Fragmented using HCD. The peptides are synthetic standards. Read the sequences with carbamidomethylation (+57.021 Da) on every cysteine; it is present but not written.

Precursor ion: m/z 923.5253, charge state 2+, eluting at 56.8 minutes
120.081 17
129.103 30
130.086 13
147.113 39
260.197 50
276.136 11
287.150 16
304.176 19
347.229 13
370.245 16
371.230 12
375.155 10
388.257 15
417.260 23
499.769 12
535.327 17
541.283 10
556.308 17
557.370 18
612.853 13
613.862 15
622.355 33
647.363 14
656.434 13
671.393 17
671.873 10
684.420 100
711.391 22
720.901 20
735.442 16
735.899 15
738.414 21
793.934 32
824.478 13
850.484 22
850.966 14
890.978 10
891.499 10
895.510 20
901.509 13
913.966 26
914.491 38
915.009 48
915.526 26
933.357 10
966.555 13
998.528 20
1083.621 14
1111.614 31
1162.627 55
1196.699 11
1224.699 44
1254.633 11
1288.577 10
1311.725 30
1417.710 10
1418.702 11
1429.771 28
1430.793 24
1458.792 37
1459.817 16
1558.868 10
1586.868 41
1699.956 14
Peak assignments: 120.081 (F immonium); 129.103 (y1-H2O); 130.086 (y1-NH3); 147.113 (y1); 260.197 (y2); 276.136 (int. FQ); 287.150 (b2-NH3); 304.176 (b2); 370.245 (y3-H2O); 371.230 (y3-NH3); 388.257 (y3); 417.260 (b3); 499.769 (b9++); 535.327 (y4); 541.283 (int. PGCIL); 556.308 (b10++); 612.853 (b11++); 622.355 (y5); 647.363 (b12-H2O++); 684.420 (b6); 720.901 (b13-H2O++); 735.442 (y6); 793.934 (b14++); 850.484 (b15++); 915.009 (precursor-NH3++); 998.528 (b9); 1083.621 (a10); 1111.614 (b10); 1162.627 (y10); 1196.699 (a11); 1224.699 (b11); 1311.725 (b12); 1429.771 (y13); 1430.793 (a13); 1458.792 (b13); 1558.868 (a14); 1586.868 (b14); 1699.956 (b15)
Potential peptides:
1. FRIPGLPGCILSFQLK (prob. 99%)
Modified residues: only the fixed ones | Elemental formula: C87H140N22O20S | Theoretical neutral mass: 1845.0335 Da | Explained intensity: 71% | Backbone bonds with an ion: 10 of 15